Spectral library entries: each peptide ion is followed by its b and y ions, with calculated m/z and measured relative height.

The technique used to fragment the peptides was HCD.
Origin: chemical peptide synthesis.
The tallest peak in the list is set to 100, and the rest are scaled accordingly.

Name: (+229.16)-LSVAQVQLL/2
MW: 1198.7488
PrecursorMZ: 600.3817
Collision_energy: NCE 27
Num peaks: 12
132.10 6 y1
245.19 31 y2
343.25 1 b1
373.24 7 y3
430.29 2 b2
472.31 1 y4
529.35 18 b3
728.45 100 b5
770.48 1 y7
827.52 41 b6
955.58 50 b7
1068.66 2 b8

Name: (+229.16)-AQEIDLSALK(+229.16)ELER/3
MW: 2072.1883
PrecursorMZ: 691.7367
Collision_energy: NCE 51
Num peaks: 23
175.12 92 y1
209.13 1 y3++
301.21 71 b1
304.16 10 y2
417.25 23 y3
429.27 74 b2
546.29 10 y4
558.31 100 b3
644.40 5 y9++
671.39 21 b4
758.45 8 y11++
786.42 82 b5
885.52 1 b12++
899.50 10 b6
903.55 2 y5
986.54 12 b7
1016.63 2 y6
1057.57 4 b8
1087.67 2 y7
1170.66 1 b9
1174.70 4 y8
1287.78 4 y9
1402.81 2 y10

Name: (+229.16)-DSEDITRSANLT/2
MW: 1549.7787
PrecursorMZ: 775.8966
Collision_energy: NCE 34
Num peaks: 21
120.07 3 y1
233.15 9 y2
345.20 73 b1
347.19 1 y3
432.23 14 b2
523.77 29 b7++
561.27 20 b3
567.29 9 b8++
602.80 7 b9++
659.83 58 b10++
661.36 6 y6
676.30 100 b4
716.37 26 b11++
762.41 6 y7
789.38 34 b5
875.49 37 y8
890.43 11 b6
990.52 8 y9
1119.56 4 y10
1206.60 24 y11
1318.64 2 b10

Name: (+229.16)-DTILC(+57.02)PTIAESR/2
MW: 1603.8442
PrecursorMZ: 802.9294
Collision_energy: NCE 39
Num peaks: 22
175.12 48 y1
262.15 100 y2
345.20 71 b1
387.21 2 y7++
391.19 8 y3
446.24 81 b2
462.23 16 y4
559.33 80 b3
575.31 6 y5
672.41 85 b4
676.36 5 y6
773.42 50 y7
832.44 70 b5
929.50 2 b6
933.45 39 y8
1030.54 18 b7
1046.53 41 y9
1143.63 8 b8
1159.61 18 y10
1214.67 5 b9
1260.66 44 y11
1343.71 6 b10

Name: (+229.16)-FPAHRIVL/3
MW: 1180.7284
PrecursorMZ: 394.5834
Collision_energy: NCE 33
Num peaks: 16
132.10 12 y1
231.17 4 y2
319.21 10 y5++
341.70 3 b4++
377.24 100 b1
403.26 2 y7++
419.75 91 b5++
474.29 5 b2
476.29 26 b6++
500.36 19 y4
525.82 11 b7++
545.33 26 b3
637.41 33 y5
682.39 3 b4
708.45 10 y6
805.50 2 y7

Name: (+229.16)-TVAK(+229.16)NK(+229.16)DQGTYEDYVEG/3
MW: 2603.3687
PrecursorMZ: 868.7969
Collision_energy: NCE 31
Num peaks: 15
205.08 10 y2
304.15 10 y3
331.22 5 b1
430.29 5 b2
665.44 5 b6++
722.96 76 b7++
786.99 10 b8++
815.50 5 b9++
866.02 10 b10++
947.55 10 b11++
1012.08 14 b12++
1069.59 100 b13++
1137.59 10 y16++
1151.12 52 b14++
1200.65 19 b15++

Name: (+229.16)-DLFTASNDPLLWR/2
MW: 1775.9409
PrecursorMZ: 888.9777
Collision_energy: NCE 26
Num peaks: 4
345.20 6 b1
605.35 6 b3
684.42 100 y5
1093.54 81 b8

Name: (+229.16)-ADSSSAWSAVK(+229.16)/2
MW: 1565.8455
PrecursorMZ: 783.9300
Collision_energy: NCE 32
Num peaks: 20
301.21 25 b1
376.28 100 y1
416.23 83 b2
475.34 39 y2
503.27 15 b3
546.38 28 y3
590.30 19 b4
633.41 51 y4
677.33 29 b5
748.37 56 b6
819.49 36 y5
890.53 17 y6
934.45 34 b7
977.56 15 y7
1021.48 29 b8
1064.59 14 y8
1092.52 34 b9
1151.63 35 y9
1191.58 35 b10
1266.65 15 y10

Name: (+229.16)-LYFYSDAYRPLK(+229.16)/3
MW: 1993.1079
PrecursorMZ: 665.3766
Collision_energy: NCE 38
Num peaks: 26
293.71 14 y3++
343.25 72 b1
371.76 5 y4++
376.28 76 y1
453.29 4 y5++
488.81 100 y6++
506.32 39 b2
546.32 2 y7++
586.41 97 y3
589.84 3 y8++
653.39 34 b3
671.37 4 y9++
704.86 6 b9++
742.51 1 y4
744.91 7 y10++
816.45 10 b4
826.44 11 y11++
903.48 3 b5
905.58 1 y5
976.61 4 y6
1018.51 28 b6
1089.55 8 b7
1178.67 4 y8
1252.61 3 b8
1341.74 3 y9
1488.80 1 y10

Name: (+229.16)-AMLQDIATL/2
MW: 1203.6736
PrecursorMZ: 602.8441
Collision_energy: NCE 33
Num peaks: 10
132.10 4 y1
233.15 26 y2
301.21 2 b1
304.19 2 y3
432.25 13 b2
545.33 17 b3
673.39 12 b4
788.42 100 b5
901.50 26 b6
972.54 20 b7

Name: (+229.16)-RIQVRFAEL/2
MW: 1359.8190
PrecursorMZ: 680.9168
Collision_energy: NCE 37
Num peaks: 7
386.27 60 b1
441.80 60 b5++
499.36 20 b2
515.33 20 b6++
615.37 100 b8++
862.48 40 y7
975.56 60 y8